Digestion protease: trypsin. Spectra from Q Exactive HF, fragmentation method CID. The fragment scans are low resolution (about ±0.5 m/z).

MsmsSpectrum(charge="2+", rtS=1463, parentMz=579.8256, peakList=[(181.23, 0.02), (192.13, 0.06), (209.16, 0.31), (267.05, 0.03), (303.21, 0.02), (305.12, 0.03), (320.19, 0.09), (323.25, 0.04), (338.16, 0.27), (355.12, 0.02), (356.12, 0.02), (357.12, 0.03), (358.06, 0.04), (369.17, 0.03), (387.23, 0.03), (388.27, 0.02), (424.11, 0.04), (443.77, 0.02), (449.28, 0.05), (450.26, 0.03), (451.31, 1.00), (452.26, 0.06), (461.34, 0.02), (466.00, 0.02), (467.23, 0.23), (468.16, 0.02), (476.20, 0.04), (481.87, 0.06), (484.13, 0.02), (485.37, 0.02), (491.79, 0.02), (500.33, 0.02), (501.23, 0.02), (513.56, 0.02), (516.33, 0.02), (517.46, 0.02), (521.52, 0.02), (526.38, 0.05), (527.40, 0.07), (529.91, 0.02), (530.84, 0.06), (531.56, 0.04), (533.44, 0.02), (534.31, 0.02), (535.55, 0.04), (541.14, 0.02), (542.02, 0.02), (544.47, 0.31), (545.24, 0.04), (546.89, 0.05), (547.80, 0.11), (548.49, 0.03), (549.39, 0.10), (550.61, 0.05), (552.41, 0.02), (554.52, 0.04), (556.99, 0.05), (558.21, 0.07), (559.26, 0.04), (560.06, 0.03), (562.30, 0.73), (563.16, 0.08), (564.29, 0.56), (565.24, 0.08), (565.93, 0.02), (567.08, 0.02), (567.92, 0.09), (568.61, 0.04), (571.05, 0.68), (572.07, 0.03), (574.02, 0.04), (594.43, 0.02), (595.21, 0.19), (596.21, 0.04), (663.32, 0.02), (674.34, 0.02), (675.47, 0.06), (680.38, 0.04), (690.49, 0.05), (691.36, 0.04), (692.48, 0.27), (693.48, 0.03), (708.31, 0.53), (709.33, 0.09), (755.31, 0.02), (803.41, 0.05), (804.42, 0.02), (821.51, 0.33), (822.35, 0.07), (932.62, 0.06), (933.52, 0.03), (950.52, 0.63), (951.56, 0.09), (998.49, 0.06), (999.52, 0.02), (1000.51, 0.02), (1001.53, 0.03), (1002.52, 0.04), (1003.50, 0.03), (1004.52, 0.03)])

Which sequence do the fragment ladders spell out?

The precursor at m/z 579.8256 with charge 2+ has a neutral mass of 1157.637 Da.

y series | from C-terminus | start H2O + H+ (19.018):
y1 451.31: +432.29 = K(+304.21)
y2 564.29: +112.98 = L/I
y3 692.48: +128.19 = Q
y4 821.51: +129.03 = E
y5 950.52: +129.01 = E
Mass difference, last y ion to MH+: 208.12 = possibly A + H (order not shown)

The b-ion series, read from the N-terminus, with a start of 1.007 (one proton):
b2 209.16: +208.15 = possibly A + H (order not shown)
b3 338.16: +129.00 = E
b4 467.23: +129.07 = E
b5 595.21: +127.98 = Q
b6 708.31: +113.10 = L/I
Gap from the last b ion to MH+ - H2O: 432.32 = K(+304.21)

Combined: [gap 208.15]EEQLK[TMTpro]. These steps give only the mass of each gap. Leu and Ile weigh the same, so both are written L.

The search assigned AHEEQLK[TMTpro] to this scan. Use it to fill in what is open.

208.15: AH, 208.096 by calculation
Whole peptide: calculated 1157.637 Da, measured 1157.637.

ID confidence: confident
Peak assignments: y1 (451.31); y2 (564.29); y3 (692.48); y4 (821.51); y5 (950.52); y6²⁺ (544.47); b2 (209.16); b3 (338.16); b4 (467.23); b5 (595.21); b6 (708.31); y3-NH3 (675.47); y5-H2O (932.62); b3-H2O (320.19); a6 (680.38); p-H2O²⁺ (571.05); y1 13C (452.26); b4 13C (468.16); y2 13C (565.24); b5 13C (596.21); y3 13C (693.48); b6 13C (709.33); y4 13C (822.35); y5 13C (951.56)